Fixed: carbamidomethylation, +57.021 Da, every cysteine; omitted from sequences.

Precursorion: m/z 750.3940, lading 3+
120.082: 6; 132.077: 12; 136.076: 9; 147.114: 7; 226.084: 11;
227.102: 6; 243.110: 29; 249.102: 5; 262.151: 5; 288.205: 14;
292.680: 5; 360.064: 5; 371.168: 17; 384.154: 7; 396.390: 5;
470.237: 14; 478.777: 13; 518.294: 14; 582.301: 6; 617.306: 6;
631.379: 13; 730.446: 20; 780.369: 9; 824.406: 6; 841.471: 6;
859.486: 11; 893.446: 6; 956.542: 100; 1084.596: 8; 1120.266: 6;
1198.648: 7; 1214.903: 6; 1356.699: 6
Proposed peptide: NQQVFYIGTNQPEVLTEIR, high
Mods: none; Molecular formula: C100H157N27O32; Intensity explained: 82%; Cleavages seen: 14 of 18; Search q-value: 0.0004; From protein: Quinone-dependent D-lactate dehydrogenase (dld, P06149); Taxon: Escherichia coli; Residues the ladder does not order: N1-Q2, G8-T9, T16-E17, I18-R19
Annotated peaks: 956.54 (y8); 243.11 (b2); 730.45 (y6); 371.17 (b3); 518.29 (y4); 470.24 (b4); 288.21 (y2); 631.38 (y5); 478.78 (y8 2+); 859.49 (y7); 226.08 (b2-NH3); 136.08 (imm. Y); 780.37 (b6); 1084.60 (y9); 1198.65 (y10); 841.47 (y7-H2O); 120.08 (imm. F); 617.31 (b5); 1356.70 (y12); 893.45 (b7); 227.10 (internal PE)

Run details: The study covers Escherichia coli and Saccharomyces cerevisiae. The sample: material: recombinant Trx-Pol32 RBM (aa 248-264) fusion protein expressed in E. coli; treatment: in vitro kinase reaction with TAP-tagged Cka2. Digestion enzyme: trypsin. The instrument was Orbitrap Exploris 480, and the fragmentation method was HCD.